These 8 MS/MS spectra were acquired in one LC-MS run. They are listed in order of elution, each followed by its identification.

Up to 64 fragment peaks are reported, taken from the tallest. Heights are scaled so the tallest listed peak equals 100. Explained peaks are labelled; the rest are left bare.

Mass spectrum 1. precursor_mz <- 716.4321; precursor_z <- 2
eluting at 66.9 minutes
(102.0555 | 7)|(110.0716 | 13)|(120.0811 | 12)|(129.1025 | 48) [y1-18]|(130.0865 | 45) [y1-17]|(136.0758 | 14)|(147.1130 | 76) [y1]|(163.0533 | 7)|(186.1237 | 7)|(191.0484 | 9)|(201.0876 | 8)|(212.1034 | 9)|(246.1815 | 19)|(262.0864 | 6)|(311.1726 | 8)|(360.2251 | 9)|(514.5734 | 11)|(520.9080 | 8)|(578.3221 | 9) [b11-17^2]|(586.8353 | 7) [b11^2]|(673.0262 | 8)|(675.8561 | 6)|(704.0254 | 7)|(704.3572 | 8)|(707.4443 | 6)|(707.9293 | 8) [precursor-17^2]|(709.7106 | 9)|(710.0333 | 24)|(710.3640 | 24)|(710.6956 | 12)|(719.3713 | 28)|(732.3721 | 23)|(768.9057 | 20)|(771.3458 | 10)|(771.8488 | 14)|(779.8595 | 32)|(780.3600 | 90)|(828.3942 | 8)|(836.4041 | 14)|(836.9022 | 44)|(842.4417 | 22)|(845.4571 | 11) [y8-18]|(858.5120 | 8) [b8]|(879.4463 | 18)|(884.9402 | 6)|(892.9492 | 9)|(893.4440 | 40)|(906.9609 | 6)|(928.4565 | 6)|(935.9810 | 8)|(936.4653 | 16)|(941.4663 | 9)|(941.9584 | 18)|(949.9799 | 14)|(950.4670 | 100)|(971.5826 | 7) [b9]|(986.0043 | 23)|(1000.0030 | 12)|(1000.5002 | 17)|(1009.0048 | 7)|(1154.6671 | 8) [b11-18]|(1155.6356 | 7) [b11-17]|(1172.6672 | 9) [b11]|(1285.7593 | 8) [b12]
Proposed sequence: VRSLLTSTINSIK
Conf.: 90%

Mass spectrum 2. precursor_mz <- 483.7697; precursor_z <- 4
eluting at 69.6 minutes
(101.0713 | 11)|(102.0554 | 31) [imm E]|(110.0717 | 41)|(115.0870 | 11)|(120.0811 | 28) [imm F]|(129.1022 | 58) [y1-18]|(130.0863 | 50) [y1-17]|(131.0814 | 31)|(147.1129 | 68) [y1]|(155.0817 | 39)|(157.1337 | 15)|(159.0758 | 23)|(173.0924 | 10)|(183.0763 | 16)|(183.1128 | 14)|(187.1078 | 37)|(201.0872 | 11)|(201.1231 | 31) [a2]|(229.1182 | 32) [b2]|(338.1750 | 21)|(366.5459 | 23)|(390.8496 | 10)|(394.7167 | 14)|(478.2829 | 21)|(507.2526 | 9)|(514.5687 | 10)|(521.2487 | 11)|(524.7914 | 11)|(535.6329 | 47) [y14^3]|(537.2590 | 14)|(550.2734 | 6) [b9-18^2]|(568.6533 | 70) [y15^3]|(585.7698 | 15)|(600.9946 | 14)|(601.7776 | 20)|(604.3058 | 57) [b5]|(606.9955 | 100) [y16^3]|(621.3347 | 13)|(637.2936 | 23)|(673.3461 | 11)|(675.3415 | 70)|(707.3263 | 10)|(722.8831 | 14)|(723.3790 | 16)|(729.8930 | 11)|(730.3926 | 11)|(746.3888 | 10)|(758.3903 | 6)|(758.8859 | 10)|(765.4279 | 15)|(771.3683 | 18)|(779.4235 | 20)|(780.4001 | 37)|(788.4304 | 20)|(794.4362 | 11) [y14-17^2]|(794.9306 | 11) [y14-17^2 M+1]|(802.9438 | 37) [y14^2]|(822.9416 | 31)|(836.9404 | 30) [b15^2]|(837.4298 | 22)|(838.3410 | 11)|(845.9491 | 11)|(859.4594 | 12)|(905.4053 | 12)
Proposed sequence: IDVFEREEVGGRLATLK
Conf.: 90%

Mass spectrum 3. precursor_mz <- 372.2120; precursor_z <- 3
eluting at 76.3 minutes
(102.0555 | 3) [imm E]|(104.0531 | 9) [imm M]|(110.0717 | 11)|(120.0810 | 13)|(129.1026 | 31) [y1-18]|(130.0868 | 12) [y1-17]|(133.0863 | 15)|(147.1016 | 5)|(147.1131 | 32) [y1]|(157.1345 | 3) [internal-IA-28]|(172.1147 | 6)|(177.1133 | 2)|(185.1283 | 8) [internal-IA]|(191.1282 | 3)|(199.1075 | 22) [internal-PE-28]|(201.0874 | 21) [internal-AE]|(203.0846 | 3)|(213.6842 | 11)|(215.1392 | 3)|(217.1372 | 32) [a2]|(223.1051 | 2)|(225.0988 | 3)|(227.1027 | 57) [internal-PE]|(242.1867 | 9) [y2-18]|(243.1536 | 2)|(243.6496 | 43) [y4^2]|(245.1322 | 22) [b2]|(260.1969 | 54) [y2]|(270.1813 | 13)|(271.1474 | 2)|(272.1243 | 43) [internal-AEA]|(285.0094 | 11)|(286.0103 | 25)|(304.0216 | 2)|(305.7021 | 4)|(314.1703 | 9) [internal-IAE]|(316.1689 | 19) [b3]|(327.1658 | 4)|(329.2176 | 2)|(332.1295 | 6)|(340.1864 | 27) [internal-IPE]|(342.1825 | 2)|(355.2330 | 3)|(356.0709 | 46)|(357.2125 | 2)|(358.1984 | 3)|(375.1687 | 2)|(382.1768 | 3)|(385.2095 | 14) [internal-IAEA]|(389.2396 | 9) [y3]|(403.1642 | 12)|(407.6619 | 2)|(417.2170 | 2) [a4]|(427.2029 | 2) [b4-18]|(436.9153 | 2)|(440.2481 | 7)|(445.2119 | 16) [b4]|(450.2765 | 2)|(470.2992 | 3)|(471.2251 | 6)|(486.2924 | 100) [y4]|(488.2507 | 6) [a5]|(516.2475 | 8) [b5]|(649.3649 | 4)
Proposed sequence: MIAEAIPELK
Conf.: 99%

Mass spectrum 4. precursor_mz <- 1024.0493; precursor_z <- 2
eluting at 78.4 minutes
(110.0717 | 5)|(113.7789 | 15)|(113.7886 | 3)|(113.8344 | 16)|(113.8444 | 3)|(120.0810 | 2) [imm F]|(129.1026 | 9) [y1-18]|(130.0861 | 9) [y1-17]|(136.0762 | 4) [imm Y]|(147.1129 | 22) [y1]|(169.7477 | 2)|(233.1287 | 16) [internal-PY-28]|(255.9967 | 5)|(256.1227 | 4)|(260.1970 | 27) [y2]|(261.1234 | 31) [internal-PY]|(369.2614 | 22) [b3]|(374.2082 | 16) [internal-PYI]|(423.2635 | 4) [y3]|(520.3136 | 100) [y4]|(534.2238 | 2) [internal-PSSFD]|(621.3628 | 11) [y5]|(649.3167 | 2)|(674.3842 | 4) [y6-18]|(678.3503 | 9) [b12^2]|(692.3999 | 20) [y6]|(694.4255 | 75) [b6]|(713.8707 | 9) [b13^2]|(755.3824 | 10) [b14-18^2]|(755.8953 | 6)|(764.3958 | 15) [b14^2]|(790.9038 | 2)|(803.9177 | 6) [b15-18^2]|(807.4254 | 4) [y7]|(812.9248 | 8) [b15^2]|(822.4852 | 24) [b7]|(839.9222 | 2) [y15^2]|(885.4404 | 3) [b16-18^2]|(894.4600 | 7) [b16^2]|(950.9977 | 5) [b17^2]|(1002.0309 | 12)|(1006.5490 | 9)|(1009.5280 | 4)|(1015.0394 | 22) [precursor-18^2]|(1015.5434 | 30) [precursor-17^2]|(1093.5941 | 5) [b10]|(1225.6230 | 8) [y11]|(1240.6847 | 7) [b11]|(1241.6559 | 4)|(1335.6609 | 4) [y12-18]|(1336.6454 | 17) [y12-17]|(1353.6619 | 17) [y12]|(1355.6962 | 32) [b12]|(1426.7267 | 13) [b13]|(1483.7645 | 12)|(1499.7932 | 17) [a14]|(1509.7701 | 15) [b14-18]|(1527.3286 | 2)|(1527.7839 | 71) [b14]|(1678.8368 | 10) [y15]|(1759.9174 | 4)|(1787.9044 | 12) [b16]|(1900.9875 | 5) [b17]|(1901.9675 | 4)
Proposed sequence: VIRPLDQPSSFDATPYIK
Conf.: 99%

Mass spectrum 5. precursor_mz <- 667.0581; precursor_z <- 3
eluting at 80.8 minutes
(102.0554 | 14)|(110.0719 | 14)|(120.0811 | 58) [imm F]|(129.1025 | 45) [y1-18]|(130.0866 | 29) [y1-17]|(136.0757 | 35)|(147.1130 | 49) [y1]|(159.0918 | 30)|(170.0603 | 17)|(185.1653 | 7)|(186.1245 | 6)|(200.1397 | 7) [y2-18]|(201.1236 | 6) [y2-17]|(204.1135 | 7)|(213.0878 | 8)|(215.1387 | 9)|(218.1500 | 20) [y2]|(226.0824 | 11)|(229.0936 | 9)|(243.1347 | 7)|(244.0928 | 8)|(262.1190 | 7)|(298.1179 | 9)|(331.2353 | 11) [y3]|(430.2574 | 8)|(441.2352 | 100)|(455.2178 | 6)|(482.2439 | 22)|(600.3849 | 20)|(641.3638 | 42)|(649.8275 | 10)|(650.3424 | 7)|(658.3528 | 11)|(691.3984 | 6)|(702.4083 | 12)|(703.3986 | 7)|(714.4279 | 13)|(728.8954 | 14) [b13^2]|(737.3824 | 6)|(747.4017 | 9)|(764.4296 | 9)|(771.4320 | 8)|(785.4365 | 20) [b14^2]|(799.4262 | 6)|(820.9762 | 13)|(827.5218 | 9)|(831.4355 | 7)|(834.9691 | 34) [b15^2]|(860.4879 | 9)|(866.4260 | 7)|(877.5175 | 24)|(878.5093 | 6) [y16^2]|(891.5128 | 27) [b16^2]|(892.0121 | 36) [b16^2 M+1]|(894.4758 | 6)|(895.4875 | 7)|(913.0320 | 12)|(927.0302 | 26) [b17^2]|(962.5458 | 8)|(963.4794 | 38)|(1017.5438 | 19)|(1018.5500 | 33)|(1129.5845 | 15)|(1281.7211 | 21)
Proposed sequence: SRQANAGLFNLRQIVLAK
Conf.: 90%

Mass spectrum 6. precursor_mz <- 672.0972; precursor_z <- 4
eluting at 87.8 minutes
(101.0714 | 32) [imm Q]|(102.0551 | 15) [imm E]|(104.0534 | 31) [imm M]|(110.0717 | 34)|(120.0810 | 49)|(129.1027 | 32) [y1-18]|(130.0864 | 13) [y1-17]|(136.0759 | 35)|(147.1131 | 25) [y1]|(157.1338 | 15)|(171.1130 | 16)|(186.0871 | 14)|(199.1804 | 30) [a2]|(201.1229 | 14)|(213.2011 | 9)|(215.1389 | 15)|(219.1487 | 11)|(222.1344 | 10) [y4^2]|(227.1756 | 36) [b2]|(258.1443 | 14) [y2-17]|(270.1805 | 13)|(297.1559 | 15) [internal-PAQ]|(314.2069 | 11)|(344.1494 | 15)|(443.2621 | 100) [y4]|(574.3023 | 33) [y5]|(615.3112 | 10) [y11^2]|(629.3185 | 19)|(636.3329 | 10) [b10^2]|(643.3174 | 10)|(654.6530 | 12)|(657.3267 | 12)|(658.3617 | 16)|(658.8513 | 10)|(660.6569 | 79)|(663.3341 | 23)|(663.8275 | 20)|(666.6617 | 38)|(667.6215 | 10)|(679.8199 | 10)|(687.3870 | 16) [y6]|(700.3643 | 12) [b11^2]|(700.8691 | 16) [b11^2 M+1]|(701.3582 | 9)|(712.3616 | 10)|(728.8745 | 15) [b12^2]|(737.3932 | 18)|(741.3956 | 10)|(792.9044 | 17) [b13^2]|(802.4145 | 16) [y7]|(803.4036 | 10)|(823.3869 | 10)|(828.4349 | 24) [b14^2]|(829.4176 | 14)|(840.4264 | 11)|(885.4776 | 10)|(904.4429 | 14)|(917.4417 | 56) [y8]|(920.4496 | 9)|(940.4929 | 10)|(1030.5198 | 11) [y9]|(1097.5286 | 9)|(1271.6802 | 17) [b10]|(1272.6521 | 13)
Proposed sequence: LLIEM[+15.9949]EQRLEQGQAIDDLMPAQK
Conf.: 99%

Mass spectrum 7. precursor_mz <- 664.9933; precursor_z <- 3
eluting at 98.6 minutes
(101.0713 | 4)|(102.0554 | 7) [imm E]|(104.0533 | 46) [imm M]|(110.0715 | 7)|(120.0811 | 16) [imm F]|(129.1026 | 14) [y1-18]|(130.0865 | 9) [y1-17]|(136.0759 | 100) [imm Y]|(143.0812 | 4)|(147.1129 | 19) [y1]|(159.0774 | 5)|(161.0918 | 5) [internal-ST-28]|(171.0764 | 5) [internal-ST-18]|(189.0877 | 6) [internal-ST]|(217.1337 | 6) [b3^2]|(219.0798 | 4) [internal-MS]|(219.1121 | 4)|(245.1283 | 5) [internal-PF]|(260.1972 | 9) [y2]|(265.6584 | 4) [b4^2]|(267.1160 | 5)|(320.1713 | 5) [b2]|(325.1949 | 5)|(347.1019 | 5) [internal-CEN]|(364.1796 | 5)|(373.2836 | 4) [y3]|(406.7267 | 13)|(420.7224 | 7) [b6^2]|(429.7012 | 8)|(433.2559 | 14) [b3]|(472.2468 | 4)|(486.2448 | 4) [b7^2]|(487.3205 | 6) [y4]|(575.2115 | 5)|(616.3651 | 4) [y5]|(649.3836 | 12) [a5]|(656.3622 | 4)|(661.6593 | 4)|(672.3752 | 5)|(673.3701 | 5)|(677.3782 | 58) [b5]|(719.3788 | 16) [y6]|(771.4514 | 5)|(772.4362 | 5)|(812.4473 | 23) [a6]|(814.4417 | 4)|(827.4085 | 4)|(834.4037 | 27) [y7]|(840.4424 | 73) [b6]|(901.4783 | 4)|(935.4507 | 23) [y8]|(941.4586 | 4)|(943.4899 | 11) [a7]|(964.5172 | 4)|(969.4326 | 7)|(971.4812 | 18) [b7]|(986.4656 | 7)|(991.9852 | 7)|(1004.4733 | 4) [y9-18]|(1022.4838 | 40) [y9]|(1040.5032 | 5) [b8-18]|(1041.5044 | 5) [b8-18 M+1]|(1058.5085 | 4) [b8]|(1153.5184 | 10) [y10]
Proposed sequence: YRIPFYMSTDCENLLK
Conf.: 99%

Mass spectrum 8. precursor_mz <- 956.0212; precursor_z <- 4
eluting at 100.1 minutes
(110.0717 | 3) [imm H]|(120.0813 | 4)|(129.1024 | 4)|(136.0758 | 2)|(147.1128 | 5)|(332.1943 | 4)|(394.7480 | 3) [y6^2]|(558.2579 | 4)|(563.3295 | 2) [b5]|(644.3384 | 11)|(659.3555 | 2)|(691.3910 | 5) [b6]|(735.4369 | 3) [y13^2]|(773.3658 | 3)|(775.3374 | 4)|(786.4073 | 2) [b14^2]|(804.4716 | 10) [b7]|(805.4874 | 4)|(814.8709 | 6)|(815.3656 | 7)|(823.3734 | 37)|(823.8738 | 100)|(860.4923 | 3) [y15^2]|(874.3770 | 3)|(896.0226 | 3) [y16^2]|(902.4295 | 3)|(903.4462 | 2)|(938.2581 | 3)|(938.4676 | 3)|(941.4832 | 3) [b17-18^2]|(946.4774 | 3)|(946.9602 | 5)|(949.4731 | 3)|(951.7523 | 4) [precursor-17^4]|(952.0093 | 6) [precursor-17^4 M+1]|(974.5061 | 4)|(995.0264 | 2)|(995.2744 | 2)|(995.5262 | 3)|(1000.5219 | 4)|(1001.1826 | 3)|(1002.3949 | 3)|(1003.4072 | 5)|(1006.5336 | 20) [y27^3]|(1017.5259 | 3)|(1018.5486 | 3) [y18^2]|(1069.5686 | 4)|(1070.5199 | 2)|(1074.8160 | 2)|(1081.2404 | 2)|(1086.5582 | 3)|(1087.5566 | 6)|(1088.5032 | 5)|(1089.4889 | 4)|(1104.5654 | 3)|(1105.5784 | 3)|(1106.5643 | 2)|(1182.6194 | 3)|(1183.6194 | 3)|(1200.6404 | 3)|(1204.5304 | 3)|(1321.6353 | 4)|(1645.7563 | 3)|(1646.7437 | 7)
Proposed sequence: LIQHAQIPPEDSEIITNMAHLGVPIVTDSTLRRR
Conf.: 90%

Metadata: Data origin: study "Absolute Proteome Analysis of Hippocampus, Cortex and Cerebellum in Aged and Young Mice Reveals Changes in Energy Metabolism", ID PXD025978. Sample source (organism): Mus musculus. Brain regions lysed in SDS; MED FASP digestion with LysC then trypsin without cysteine alkylation; LC-MS/MS on Q Exactive HF; MaxQuant analysis with total protein approach quantification. The sample: strain: C57BL/10J; extract: SDS lysate, MED FASP LysC and trypsin digest. Protease used: trypsin. The fragmentation method was HCD, and the measurements were made on Q Exactive HF.